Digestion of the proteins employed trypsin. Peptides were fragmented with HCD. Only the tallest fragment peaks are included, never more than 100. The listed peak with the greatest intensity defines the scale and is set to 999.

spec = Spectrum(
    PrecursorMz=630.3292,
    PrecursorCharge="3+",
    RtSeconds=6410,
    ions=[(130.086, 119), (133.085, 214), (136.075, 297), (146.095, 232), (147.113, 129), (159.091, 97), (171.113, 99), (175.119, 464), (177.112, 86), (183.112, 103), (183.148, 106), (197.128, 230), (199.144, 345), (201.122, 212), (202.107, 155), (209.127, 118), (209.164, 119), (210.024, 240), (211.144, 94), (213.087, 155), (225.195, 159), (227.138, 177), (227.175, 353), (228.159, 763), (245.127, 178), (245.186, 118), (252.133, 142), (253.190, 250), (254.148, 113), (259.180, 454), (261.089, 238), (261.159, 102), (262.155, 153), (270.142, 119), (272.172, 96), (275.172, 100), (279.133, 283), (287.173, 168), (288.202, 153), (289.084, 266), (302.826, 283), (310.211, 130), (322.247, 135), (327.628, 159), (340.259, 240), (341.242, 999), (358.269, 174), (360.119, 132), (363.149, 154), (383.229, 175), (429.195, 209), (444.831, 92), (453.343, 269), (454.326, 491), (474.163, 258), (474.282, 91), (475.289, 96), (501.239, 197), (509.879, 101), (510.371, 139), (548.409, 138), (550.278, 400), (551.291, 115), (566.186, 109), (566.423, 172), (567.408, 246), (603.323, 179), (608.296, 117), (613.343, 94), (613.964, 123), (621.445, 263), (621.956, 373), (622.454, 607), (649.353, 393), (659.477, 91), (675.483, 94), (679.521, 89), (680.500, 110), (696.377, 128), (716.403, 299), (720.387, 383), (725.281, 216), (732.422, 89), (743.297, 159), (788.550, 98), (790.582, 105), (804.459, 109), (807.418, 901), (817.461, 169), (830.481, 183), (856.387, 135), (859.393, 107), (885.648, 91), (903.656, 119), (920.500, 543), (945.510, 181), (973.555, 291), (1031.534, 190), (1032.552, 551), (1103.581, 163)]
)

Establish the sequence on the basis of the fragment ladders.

Given a precursor m/z of 630.3292 and a charge of 3+, the neutral mass equals 1887.966 Da.

y ladder, starting at 19.018 for water plus a proton, read from the C-terminus:
y1 175.119: +156.101 = R
y2 288.202: +113.083 = L/I
y4 550.278: +262.076 = perhaps D + F, or D + M(+15.99), or M + M (order unknown)
y5 649.353: +99.075 = V
y6 720.387: +71.034 = A
y7 807.418: +87.031 = S
y8 920.500: +113.082 = L/I
Between the last y ion and the whole peptide (MH+): 968.47 = a gap, left open

Starting from a proton (1.007), the b series reads from the N-terminus:
b2 289.084: +288.077 = perhaps C(+57.02) + Q (order unknown)
b3 360.119: +71.035 = A
b4 474.163: +114.044 = N
b 743.297: +269.134 = a gap, left open
b 856.387: +113.090 = L/I

Joining the ladders at b 856.387 and y 920.500: 113.09 = L/I

These singly charged ions give only part of the sequence: {288.077}AN{269.134}LLLSAV{262.076}LR. I and L are not distinguished.

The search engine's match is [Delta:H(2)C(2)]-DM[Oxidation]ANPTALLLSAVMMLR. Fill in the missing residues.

Gap 288.077 -> [Delta:H(2)C(2)]-DM[Oxidation] (288.078)
Gap 269.134 -> PTA (269.138)
Gap 262.076 -> MM (262.081)
The whole peptide comes to 1887.962 Da, against 1887.966 measured.

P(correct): 90%
Ion assignments: 175.119 is y1+, 252.133 is int PTA-H2O, 261.089 is a2+, 270.142 is int PTA, 288.202 is y2+, 289.084 is b2+, 340.259 is int LLL, 360.119 is b3+, 383.229 is int PTAL, 474.163 is b4+, 550.278 is y4+, 649.353 is y5+, 720.387 is y6+, 725.281 is b7-H2O+, 743.297 is b7+, 807.418 is y7+, 856.387 is b8+, 920.500 is y8+